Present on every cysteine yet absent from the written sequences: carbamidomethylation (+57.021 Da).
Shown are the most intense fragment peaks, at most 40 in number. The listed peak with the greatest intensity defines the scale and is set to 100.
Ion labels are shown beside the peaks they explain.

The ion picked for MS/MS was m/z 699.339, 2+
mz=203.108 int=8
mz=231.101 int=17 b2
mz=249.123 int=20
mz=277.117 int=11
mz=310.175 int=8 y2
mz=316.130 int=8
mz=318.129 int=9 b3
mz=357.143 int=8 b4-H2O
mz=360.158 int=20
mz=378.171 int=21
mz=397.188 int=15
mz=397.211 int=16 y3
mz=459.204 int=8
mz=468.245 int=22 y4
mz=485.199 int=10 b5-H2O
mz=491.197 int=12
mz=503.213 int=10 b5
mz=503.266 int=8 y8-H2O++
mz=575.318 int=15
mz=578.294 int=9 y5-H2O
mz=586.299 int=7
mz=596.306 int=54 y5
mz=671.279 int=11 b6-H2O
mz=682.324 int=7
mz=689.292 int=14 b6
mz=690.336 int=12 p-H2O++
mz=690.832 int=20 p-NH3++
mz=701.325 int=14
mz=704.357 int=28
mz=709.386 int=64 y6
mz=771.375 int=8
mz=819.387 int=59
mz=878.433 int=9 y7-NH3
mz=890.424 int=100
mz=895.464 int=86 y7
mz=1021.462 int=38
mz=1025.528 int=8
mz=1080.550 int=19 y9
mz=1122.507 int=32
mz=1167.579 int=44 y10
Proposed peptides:
#1 TESGQWIQASYK (confidence 99%)
Modifications: none | Share of listed intensity explained: 51% | Cleavages seen: 8 of 11 | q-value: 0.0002

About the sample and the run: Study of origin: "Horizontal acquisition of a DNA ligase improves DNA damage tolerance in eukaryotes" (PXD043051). The sample was obtained from Adineta vaga. Experimental condition: material: whole animal soluble protein extract. Digestion protease: trypsin. Instrument of acquisition: timsTOF Pro.